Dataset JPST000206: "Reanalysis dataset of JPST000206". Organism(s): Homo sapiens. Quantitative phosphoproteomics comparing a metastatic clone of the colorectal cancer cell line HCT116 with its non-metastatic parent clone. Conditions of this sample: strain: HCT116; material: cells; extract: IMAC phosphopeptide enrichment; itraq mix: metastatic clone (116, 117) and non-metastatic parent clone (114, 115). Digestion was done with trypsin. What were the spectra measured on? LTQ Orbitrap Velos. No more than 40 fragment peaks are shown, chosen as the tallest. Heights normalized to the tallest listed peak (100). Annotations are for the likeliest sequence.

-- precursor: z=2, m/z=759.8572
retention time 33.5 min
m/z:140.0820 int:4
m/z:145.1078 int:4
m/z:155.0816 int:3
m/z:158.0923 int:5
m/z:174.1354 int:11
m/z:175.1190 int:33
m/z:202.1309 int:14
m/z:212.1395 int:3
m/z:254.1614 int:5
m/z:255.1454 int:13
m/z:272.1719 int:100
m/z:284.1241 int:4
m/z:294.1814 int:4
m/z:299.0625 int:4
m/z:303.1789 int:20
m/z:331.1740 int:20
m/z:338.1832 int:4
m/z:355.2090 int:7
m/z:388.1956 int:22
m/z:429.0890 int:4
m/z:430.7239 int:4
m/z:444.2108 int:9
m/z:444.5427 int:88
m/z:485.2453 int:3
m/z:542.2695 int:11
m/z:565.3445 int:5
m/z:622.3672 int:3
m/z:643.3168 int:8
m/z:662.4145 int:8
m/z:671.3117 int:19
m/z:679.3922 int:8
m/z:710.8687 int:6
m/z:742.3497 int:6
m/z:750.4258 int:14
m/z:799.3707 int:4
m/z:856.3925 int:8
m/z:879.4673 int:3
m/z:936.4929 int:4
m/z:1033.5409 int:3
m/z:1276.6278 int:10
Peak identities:
145.1078 → intact tag
155.0816 → internal-GP
158.0923 → y(1)-17
174.1354 → a(1)
175.1190 → y(1)
202.1309 → b(1)
254.1614 → y(2)-18
255.1454 → y(2)-17
272.1719 → y(2)
284.1241 → internal-EGP
303.1789 → a(2)
331.1740 → b(2)
355.2090 → y(3)-98
388.1956 → b(3)
485.2453 → b(4)
542.2695 → b(5)
565.3445 → y(5)-98
622.3672 → y(6)-98
643.3168 → a(6)
671.3117 → b(6)
679.3922 → y(7)-98
710.8687 → precursor-98^2+
742.3497 → b(7)
750.4258 → y(8)-98
799.3707 → b(8)
856.3925 → b(9)
879.4673 → y(9)-98
936.4929 → y(10)-98
1033.5409 → y(11)-98
Best hit: (itraq4)-GEGPGEAGGPLT(ph)PR, confident
Modified residues: an iTRAQ 4-plex tag on the N-terminus and phosphorylation on T12 | Elemental formula: C58[13C]3H100N18[15N]O24P | Matched intensity: 72% | Cleavages seen: 11 of 13 | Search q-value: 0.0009 | Protein match: ETS domain-containing transcription factor ERF (ERF, P50548) | Protein positions: 515-528 | Protein's organism: Homo sapiens | Precursor neutral mass: 1517.700 Da